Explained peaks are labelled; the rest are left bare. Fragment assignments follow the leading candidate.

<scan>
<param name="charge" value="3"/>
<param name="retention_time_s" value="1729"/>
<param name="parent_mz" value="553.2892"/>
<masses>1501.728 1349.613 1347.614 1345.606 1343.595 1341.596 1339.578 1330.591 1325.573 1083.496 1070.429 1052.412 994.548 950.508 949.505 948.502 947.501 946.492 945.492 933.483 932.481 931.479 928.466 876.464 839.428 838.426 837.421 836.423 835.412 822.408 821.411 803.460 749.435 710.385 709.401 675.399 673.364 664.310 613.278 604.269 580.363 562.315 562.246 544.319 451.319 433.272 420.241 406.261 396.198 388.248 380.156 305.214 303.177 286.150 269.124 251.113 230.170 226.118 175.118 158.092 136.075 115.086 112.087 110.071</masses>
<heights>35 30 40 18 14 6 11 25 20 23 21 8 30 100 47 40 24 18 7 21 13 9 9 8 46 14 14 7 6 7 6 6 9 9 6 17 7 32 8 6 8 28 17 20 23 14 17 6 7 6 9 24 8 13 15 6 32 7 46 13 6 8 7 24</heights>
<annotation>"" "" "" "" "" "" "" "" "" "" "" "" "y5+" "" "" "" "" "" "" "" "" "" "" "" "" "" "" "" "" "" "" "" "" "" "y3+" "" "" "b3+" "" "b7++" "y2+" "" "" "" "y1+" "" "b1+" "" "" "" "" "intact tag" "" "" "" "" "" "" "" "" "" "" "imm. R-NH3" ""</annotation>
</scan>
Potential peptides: {"(tmtpro)-DEDEREEK(tmtpro)": 0.90}
Chemical formula: C56[13C]14H114N14[15N]4O27
Theoretical neutral mass: 1656.8452 Da
Precursor mass error: +0.4 ppm
Share of listed intensity explained: 13%
Bonds covered: 5 of 7
Organism: Mus musculus
Observed mass: 1656.846 Da
Residues the ladder does not order: E2-D3, E4-R5
Further peaks fit a co-eluting peptide: (tmtpro)-QELQAGR (2+, m/z 553.32): 175.118 (y1+), 303.177 (y3+), 544.319 (y5+), 562.315 (b2+), 673.364 (y6+), 675.399 (b3+), 803.460 (b4+)

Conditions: Sample species: Mus musculus. Sample conditions: material: chondrocytes; extract: total protein (unenriched); fraction: 04. Digest: trypsin. MS used: Orbitrap Fusion Lumos.